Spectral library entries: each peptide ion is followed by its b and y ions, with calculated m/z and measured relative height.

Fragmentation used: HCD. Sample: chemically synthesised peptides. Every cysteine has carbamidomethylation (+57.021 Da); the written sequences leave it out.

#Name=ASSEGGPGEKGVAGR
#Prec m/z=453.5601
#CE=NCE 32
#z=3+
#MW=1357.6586
#m/z (Th)	int %	assignment
159.076	20.1	b(2)
175.119	10.3	y(1)
303.178	10.7	y(3)
435.743	26.9	y(9)^2
459.267	15.9	y(5)
464.254	16.6	y(10)^2
492.765	100.0	y(11)^2
557.286	33.5	y(12)^2
587.362	8.2	y(6)
600.802	89.8	y(13)^2
644.318	33.4	y(14)^2
870.479	7.3	y(9)
984.522	5.7	y(11)

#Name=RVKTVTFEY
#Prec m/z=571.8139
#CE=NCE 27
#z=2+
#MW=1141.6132
#m/z (Th)	int %	assignment
182.081	22.1	y(1)
256.177	4.9	b(2)
311.124	14.4	y(2)
343.221	4.6	b(6)^2
384.272	6.1	b(3)
416.756	16.6	b(7)^2
458.192	9.3	y(3)
481.277	100.0	b(8)^2
485.319	4.7	b(4)
559.240	3.1	y(4)
584.388	24.7	b(5)
685.436	27.7	b(6)
832.504	47.5	b(7)
961.547	27.3	b(8)

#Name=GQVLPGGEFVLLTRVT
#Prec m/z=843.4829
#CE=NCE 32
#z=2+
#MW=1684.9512
#m/z (Th)	int %	assignment
186.087	64.2	b(2)
219.134	0.2	y(2)
285.156	81.9	b(3)
375.235	2.4	y(3)
398.240	6.0	b(4)
476.283	6.1	y(4)
495.293	0.4	b(5)
552.314	0.1	b(6)
589.367	7.5	y(5)
609.336	0.3	b(7)
644.867	18.7	y(12)^2
701.409	5.4	y(13)^2
702.451	10.4	y(6)
738.378	0.4	b(8)
801.519	5.5	y(7)
885.446	0.3	b(9)
948.588	7.3	y(8)
984.515	0.6	b(10)
1077.630	1.7	y(9)
1097.599	0.1	b(11)
1134.652	3.5	y(10)
1191.673	8.1	y(11)
1288.726	100.0	y(12)
1401.810	6.6	y(13)
1500.878	2.0	y(14)

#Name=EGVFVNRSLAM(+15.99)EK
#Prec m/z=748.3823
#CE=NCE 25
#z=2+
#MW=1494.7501
#m/z (Th)	int %	assignment
147.113	15.4	y(1)
276.155	24.2	y(2)
286.140	16.3	b(3)
423.191	13.6	y(3)
494.228	19.9	y(4)
683.861	100.0	y(12)^2
964.488	20.6	y(8)
1002.537	25.2	b(9)
1073.574	25.0	b(10)
1220.609	18.6	b(11)

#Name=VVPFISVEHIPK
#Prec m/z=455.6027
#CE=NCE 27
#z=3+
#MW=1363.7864
#m/z (Th)	int %	assignment
147.113	5.9	y(1)
199.144	42.1	b(2)
244.166	52.3	y(2)
247.658	4.5	y(4)^2
357.250	8.3	y(3)
405.229	5.5	y(7)^2
461.771	22.0	y(8)^2
494.309	6.8	y(4)
535.306	18.2	y(9)^2
583.832	100.0	y(10)^2
623.351	7.9	y(5)
633.366	2.6	y(11)^2
643.381	1.2	b(6)
722.420	7.0	y(6)
809.452	40.7	y(7)
922.536	33.1	y(8)
1069.604	8.3	y(9)

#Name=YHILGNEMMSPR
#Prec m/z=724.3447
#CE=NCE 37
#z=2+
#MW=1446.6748
#m/z (Th)	int %	assignment
175.119	5.5	y(1)
272.172	6.5	y(2)
301.130	100.0	b(2)
359.204	4.5	y(3)
414.206	33.3	b(7)^2
414.214	33.3	b(3)
490.244	2.8	y(4)
621.285	8.4	y(5)
750.327	2.1	y(6)
864.370	4.4	y(7)
921.392	30.9	y(8)
1034.476	55.0	y(9)
1147.560	48.6	y(10)

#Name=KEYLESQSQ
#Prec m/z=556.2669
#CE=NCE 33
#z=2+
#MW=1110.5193
#m/z (Th)	int %	assignment
147.076	80.2	y(1)
234.108	100.0	y(2)
258.145	12.7	b(2)
332.171	2.3	b(5)^2
362.167	3.5	y(3)
375.687	2.0	b(6)^2
421.208	13.4	b(3)
439.716	0.6	b(7)^2
449.199	8.4	y(4)
483.232	3.7	b(8)^2
534.292	19.3	b(4)
578.242	2.4	y(5)
663.335	26.2	b(5)
691.326	1.5	y(6)
750.367	8.4	b(6)
878.425	14.4	b(7)
965.457	8.5	b(8)

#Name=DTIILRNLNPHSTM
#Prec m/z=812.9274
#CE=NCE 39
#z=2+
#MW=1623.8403
#m/z (Th)	int %	assignment
150.058	18.7	y(1)
217.082	26.6	b(2)
251.106	7.5	y(2)
330.166	25.0	b(3)
443.250	16.4	b(4)
475.197	8.3	y(4)
572.250	10.1	y(5)
712.435	9.6	b(6)
826.478	18.4	b(7)
939.562	22.4	b(8)
1053.605	100.0	b(9)
1150.658	6.3	b(10)

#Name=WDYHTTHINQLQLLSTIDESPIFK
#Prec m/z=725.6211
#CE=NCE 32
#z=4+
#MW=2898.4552
#m/z (Th)	int %	assignment
147.113	5.1	y(1)
294.181	14.1	y(2)
302.114	2.6	b(2)
407.265	1.6	y(3)
432.863	3.8	b(10)^3
474.755	1.4	y(8)^2
504.318	26.7	y(4)
513.244	1.7	b(12)^3
584.762	3.8	b(9)^2
591.350	16.1	y(5)
602.236	2.1	b(4)
617.644	2.4	b(15)^3
648.791	45.4	b(10)^2
705.333	42.7	b(11)^2
720.393	18.2	y(6)
769.363	100.0	b(12)^2
770.378	29.6	b(19)^3
825.905	48.9	b(13)^2
835.420	66.8	y(7)
882.447	10.3	b(14)^2
925.963	2.5	b(15)^2
941.390	3.1	b(7)
948.504	17.9	y(8)
1049.551	9.6	y(9)
1054.474	5.4	b(8)
1136.583	17.8	y(10)
1168.517	2.4	b(9)
1249.667	2.3	y(11)
1296.576	2.3	b(10)
1409.660	5.3	b(11)

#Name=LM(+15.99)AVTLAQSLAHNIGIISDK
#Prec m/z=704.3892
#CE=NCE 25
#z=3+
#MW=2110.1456
#m/z (Th)	int %	assignment
147.113	2.7	y(1)
261.127	30.0	b(2)
332.164	20.5	b(3)
349.172	4.0	y(3)
431.232	11.6	b(4)
462.256	1.8	y(4)
498.777	1.9	y(9)^2
532.280	2.3	b(5)
534.296	2.8	y(10)^2
590.838	1.4	y(11)^2
632.361	3.0	y(6)
634.354	2.6	y(12)^2
645.364	4.6	b(6)
698.383	9.9	y(13)^2
733.902	13.0	y(14)^2
740.403	1.2	b(14)^2
790.444	11.0	y(15)^2
840.968	52.1	y(16)^2
859.488	2.3	y(8)
890.502	24.8	y(17)^2
926.020	100.0	y(18)^2
996.547	2.6	y(9)
999.538	7.7	y(19)^2
1067.584	2.8	y(10)

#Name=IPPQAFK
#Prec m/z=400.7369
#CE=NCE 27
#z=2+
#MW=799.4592
#m/z (Th)	int %	assignment
147.113	3.0	y(1)
211.144	10.1	b(2)
294.181	1.6	y(2)
295.668	6.5	y(5)^2
344.195	100.0	y(6)^2
365.218	4.8	y(3)
493.277	1.8	y(4)
590.330	63.0	y(5)
687.382	27.6	y(6)

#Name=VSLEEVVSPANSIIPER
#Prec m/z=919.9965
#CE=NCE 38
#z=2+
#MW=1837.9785
#m/z (Th)	int %	assignment
175.119	32.8	y(1)
187.108	12.3	b(2)
300.192	3.6	b(3)
401.214	71.7	y(3)
429.234	12.3	b(4)
514.298	13.4	y(4)
542.293	3.2	y(10)^2
558.277	21.8	b(5)
627.382	6.2	y(5)
657.345	7.7	b(6)
714.414	8.9	y(6)
828.457	6.1	y(7)
996.547	86.4	y(9)
1083.579	100.0	y(10)
1182.648	74.7	y(11)
1281.716	29.0	y(12)
1410.759	18.7	y(13)
1539.801	8.5	y(14)

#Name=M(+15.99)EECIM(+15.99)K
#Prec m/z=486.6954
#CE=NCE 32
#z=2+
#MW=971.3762
#m/z (Th)	int %	assignment
147.113	88.1	y(1)
277.085	40.9	b(2)
294.148	89.8	y(2)
406.128	24.9	b(3)
407.232	27.7	y(3)
566.159	15.1	b(4)
567.263	82.0	y(4)
696.305	100.0	y(5)
825.348	35.7	y(6)

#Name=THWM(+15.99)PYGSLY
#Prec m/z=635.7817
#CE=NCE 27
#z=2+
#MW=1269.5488
#m/z (Th)	int %	assignment
182.081	100.0	y(1)
239.114	8.4	b(2)
295.165	33.7	y(2)
416.676	10.8	b(6)^2
425.193	10.1	b(3)
439.219	5.9	y(4)
445.187	8.8	b(7)^2
488.703	23.3	b(8)^2
545.245	8.7	b(9)^2
572.229	52.5	b(4)
699.335	24.0	y(6)
832.345	18.8	b(6)
889.366	17.7	b(7)
976.398	76.3	b(8)
1089.482	47.1	b(9)